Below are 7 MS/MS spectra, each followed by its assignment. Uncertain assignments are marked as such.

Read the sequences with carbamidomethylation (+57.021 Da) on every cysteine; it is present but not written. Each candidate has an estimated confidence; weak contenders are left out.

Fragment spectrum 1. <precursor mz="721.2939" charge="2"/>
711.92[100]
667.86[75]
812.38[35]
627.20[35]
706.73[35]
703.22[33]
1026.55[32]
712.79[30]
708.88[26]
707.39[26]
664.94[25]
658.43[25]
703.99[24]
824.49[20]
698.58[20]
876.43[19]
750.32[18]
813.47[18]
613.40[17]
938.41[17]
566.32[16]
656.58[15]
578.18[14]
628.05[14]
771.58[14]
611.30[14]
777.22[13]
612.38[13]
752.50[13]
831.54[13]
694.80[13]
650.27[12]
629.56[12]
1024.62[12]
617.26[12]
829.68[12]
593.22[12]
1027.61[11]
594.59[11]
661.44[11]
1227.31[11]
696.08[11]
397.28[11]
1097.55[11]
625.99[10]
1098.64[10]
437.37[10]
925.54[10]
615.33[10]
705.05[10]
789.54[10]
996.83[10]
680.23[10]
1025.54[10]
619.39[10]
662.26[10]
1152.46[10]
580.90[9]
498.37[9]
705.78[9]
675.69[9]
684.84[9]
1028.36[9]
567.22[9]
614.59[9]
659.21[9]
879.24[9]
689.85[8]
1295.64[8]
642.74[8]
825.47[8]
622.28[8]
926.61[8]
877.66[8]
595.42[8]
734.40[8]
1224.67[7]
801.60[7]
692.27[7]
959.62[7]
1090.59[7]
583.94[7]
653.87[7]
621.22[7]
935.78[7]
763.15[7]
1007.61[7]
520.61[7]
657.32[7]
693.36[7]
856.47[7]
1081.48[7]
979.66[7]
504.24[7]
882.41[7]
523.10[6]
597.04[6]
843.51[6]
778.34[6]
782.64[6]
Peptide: unknown
Neutral mass: 1440.573 Da

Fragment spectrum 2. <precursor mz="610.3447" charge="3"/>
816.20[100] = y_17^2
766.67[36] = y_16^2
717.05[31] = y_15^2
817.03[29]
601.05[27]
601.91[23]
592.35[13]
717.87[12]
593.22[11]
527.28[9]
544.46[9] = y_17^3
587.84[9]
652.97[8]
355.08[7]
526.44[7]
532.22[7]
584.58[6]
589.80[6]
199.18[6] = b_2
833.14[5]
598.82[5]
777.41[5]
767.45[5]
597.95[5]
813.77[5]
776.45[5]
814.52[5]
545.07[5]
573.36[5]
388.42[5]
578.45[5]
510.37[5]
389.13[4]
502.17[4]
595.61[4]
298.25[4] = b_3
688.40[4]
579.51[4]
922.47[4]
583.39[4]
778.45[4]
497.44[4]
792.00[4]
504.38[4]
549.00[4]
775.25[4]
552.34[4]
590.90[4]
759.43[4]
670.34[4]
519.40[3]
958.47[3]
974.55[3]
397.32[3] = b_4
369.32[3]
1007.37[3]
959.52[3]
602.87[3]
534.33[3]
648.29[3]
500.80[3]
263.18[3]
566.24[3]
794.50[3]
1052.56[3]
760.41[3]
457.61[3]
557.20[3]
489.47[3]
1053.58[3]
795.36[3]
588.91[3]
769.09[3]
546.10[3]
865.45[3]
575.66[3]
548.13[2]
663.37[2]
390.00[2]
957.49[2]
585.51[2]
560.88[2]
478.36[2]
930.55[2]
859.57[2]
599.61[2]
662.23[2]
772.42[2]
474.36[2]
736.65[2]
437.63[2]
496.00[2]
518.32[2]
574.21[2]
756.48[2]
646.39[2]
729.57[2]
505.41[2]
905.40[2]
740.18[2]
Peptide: VVVVGAGWAGLGAAHHLSK, 0.75
Neutral mass: 1828.012 Da

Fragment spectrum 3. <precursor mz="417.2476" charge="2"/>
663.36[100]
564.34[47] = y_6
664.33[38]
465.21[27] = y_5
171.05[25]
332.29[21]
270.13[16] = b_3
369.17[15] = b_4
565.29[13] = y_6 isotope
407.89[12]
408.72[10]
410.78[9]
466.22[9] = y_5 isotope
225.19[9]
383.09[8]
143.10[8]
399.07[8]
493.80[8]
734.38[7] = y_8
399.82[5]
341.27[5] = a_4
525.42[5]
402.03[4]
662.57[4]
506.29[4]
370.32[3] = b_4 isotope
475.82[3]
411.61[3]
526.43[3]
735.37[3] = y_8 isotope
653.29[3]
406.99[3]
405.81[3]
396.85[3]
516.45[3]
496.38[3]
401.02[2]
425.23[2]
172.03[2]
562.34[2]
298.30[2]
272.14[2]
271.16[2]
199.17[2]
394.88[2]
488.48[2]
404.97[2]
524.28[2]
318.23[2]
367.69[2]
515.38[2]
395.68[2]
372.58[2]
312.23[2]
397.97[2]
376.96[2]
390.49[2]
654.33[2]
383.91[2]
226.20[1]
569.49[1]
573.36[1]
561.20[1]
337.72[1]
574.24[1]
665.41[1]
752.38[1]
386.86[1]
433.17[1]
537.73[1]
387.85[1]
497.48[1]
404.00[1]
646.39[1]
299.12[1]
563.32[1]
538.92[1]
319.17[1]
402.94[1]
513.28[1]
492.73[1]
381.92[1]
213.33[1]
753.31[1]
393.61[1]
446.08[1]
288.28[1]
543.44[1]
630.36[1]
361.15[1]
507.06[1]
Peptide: VLGVGGFGK, 0.25; alternatively VIGVGGFGK, 0.25
These differ only by I and L, which have the same mass.
Neutral mass: 832.481 Da

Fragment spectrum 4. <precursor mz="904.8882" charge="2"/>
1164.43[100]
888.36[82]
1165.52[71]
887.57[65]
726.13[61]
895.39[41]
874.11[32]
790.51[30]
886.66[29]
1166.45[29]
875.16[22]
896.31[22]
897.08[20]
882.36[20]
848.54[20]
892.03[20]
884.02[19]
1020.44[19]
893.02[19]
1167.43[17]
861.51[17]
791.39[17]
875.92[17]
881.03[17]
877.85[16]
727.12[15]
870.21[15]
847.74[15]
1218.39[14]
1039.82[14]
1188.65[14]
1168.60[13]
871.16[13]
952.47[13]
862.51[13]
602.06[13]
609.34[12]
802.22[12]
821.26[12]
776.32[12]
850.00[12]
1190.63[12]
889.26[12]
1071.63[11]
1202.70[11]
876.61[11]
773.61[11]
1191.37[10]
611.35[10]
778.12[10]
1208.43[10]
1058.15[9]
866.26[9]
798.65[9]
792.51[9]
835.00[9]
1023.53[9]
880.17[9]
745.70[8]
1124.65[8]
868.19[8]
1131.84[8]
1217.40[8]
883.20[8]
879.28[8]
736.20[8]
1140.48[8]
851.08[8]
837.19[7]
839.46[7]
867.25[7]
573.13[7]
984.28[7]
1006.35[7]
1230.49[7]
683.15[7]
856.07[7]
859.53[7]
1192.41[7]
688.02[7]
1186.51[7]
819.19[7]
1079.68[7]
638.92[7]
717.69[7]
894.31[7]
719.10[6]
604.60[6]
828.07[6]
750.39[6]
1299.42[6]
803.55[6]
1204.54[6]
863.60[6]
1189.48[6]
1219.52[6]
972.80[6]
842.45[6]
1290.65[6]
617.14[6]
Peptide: unknown
Neutral mass: 1807.762 Da

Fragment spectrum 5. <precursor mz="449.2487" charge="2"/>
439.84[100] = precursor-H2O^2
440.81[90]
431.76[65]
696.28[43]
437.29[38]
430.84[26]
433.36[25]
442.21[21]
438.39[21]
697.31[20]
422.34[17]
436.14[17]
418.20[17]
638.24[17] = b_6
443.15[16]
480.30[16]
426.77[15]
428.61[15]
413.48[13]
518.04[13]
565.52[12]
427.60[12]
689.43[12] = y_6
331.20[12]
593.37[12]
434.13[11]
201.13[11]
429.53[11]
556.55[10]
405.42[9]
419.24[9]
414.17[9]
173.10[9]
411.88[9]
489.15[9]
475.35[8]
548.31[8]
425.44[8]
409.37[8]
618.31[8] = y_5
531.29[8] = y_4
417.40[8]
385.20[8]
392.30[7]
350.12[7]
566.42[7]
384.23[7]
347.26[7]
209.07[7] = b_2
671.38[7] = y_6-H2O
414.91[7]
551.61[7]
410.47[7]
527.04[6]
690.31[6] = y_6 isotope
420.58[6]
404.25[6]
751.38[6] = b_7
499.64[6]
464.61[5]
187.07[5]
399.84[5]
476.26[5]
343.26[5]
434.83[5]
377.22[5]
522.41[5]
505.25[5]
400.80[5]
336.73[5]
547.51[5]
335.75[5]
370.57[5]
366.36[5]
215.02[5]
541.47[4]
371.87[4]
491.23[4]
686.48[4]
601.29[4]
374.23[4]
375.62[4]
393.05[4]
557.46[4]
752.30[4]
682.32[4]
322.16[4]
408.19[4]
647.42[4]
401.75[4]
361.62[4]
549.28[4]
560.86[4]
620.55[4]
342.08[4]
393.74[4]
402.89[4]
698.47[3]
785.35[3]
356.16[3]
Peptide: AHASDRLK, 0.70
Neutral mass: 896.483 Da

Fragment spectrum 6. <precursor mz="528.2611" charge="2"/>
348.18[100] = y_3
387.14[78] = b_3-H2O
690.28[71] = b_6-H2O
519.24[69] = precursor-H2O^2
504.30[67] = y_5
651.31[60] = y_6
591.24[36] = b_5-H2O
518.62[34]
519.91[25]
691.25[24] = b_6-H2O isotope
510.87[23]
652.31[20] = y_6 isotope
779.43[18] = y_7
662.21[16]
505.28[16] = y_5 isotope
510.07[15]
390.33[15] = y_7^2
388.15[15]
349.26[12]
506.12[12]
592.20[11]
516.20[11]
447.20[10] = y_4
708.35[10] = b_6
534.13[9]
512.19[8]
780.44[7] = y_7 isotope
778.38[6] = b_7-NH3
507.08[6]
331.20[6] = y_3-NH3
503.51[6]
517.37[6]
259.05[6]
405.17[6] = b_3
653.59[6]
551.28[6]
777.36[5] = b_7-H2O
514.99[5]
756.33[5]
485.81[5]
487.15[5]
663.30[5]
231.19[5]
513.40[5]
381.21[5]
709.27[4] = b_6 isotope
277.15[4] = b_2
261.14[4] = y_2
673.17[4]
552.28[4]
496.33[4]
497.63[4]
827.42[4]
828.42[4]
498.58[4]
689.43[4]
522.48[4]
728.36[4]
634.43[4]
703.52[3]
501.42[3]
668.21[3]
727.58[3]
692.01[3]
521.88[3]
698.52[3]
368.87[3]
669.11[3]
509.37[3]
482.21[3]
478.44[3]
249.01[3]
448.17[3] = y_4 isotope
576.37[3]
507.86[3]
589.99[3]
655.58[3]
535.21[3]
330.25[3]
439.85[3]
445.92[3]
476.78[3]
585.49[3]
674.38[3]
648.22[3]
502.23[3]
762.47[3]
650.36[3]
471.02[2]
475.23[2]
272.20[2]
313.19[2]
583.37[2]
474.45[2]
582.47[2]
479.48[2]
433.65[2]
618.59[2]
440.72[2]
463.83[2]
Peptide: EFQFGVSNK, 0.98
Neutral mass: 1054.508 Da

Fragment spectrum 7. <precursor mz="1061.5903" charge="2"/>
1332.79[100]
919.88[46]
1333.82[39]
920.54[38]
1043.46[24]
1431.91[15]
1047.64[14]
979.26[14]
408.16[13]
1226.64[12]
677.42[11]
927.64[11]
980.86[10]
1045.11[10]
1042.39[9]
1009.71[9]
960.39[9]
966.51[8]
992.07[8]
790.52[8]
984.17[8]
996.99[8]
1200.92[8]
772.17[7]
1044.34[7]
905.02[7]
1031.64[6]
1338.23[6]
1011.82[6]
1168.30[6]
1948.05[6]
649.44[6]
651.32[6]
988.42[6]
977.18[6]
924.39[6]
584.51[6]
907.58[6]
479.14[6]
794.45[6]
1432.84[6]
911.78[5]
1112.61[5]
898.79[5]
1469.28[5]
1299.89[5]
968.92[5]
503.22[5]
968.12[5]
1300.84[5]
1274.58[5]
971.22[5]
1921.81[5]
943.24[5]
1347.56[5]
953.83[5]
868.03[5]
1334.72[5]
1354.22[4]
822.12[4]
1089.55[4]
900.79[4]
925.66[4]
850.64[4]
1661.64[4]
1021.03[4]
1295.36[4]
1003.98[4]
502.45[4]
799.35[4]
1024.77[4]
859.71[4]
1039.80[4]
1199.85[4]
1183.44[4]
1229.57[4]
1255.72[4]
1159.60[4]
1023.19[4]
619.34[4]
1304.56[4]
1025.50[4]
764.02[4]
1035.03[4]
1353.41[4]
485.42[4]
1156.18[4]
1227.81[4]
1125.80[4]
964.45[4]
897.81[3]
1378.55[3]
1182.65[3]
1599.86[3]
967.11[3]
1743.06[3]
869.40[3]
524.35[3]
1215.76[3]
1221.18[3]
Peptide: not identified
Neutral mass: 2121.166 Da

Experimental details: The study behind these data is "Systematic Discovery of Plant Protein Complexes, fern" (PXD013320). Species sampled: Ceratopteris richardii. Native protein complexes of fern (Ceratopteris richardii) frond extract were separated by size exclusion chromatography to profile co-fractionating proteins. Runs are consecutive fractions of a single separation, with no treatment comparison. Proteins were cut into peptides with trypsin. Spectra from Orbitrap Fusion. Fragment m/z values are accurate only to about 0.5.